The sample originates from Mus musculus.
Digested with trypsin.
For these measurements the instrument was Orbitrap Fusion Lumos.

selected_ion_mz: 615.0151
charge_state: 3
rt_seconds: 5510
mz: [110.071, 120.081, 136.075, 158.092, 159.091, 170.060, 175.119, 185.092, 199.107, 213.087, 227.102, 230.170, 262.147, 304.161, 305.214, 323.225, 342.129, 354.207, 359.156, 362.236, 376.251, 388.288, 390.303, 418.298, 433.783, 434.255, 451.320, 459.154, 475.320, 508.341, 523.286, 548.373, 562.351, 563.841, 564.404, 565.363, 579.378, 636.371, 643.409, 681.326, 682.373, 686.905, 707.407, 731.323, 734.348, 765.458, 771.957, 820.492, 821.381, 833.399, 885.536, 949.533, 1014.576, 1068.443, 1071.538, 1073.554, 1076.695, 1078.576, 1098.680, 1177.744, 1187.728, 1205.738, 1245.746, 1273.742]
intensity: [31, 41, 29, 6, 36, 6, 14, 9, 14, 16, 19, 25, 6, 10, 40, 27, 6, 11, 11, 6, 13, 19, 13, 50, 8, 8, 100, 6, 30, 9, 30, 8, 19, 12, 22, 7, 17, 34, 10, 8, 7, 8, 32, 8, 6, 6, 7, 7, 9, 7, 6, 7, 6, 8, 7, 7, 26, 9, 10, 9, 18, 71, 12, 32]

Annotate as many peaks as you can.
y1 = 451.320 | y2 = 579.378 | y3 = 765.458 | b1 = 376.251 | b2 = 523.286 | b3 = 636.371 | b4 = 707.407 | b5 = 820.492 | b6 = 949.533 | b7 = 1078.576 | y2-NH3 = 562.351 | b4-CH4SO = 643.409 | b6-CH4SO = 885.536 | b7-CH4SO = 1014.576 | imm(W) = 159.091 | cleaved tag = 305.214

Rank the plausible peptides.
[TMTpro]-AM[Oxidation]LAIEEWQK[TMTpro]
Estimated probability: 99%

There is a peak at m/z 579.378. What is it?
Ion: y2. m/z: 579.378. Corresponds to the last 2 residues (QK), charge 1+.

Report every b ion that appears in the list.
b1, b2, b3, b4, b5, b6 and b7.

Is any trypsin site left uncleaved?
There are none.